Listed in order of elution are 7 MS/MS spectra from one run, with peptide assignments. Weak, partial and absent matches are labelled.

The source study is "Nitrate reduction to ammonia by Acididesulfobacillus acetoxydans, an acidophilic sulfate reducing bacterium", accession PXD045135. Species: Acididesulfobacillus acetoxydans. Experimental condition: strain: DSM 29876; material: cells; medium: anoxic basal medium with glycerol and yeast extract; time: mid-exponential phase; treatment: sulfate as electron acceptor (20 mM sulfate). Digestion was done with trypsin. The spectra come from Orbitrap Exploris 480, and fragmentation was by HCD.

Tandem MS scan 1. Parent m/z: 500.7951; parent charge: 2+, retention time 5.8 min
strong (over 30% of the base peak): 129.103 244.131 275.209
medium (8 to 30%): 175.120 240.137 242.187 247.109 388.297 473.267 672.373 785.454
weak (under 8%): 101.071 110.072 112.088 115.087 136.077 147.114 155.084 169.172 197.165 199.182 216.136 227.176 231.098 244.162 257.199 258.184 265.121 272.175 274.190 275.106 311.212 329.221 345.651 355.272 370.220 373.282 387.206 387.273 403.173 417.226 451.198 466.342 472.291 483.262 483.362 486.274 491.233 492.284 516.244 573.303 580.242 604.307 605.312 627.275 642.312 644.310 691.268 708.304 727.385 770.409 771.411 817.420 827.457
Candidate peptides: no confident match

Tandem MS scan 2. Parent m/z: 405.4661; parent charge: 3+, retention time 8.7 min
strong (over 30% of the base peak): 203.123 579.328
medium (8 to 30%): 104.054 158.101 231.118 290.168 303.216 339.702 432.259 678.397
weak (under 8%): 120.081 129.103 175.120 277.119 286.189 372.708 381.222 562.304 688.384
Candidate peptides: unassigned

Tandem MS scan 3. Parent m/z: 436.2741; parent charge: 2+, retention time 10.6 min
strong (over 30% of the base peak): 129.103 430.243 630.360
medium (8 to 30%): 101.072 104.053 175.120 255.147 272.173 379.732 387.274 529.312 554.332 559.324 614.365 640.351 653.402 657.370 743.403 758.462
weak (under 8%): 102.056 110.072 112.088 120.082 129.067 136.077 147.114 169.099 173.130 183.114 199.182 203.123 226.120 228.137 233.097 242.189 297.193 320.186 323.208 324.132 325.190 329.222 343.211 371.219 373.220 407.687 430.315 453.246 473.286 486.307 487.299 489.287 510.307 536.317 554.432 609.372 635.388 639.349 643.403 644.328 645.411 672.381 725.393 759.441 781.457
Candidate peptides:
* IKAGDLVR, leaning
Explained peaks:
175.120 → y1
387.274 → y3
559.324 → y5
630.360 → y6
758.462 → y7
379.732 → y7 2+
242.189 → b2
371.219 → y7-NH3 2+
112.088 → imm R-NH3
Another precursor seems to contribute: KTVPAGVQVSAPR (3+, m/z 437.26): y2 272.173, b3 329.222, y3 343.211, y4 430.243, y5 529.312, b6 554.332, b7 653.402, y6 657.370, b8 781.457

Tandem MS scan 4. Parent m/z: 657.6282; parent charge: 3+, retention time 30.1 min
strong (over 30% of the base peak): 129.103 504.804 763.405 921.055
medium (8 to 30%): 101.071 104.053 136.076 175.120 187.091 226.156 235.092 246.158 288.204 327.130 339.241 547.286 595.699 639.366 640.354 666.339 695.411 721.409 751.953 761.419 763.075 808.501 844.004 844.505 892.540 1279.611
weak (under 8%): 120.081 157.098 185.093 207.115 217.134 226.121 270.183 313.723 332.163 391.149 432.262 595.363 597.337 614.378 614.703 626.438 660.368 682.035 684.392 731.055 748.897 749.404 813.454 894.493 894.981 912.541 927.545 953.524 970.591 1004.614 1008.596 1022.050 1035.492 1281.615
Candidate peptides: unknown

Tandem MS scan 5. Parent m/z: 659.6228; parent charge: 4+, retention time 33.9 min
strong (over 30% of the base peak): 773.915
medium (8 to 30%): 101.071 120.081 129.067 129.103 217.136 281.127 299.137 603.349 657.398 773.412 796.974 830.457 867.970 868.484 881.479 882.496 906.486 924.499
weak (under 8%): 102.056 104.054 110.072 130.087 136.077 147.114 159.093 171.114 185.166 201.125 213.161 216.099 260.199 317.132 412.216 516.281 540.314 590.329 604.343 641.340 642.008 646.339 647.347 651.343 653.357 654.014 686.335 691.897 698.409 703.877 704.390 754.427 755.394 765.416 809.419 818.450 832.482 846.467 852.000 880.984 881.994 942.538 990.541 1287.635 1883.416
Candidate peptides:
* KSLGATVPFPSRLGYPEEYALLVK, tentative
Explained peaks:
147.114 → y1
641.340 → y11 2+
867.970 → y15 2+
657.398 → b7
830.457 → b23 3+
129.103 → y1-H2O
130.087 → y1-NH3
540.314 → b6-H2O
102.056 → imm E
120.081 → imm F
136.077 → imm Y

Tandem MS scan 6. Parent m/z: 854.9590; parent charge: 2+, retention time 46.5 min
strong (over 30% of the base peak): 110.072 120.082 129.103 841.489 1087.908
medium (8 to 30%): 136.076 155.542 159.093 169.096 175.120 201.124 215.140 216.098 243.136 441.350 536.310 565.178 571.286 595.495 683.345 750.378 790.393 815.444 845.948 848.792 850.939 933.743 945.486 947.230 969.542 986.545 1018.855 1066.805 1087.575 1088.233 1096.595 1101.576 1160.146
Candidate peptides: no confident match

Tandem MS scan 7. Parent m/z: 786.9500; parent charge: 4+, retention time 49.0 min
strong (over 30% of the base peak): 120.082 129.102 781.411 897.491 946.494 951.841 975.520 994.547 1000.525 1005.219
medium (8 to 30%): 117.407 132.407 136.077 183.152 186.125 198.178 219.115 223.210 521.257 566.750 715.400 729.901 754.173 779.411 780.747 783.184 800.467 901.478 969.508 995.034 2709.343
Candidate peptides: not identified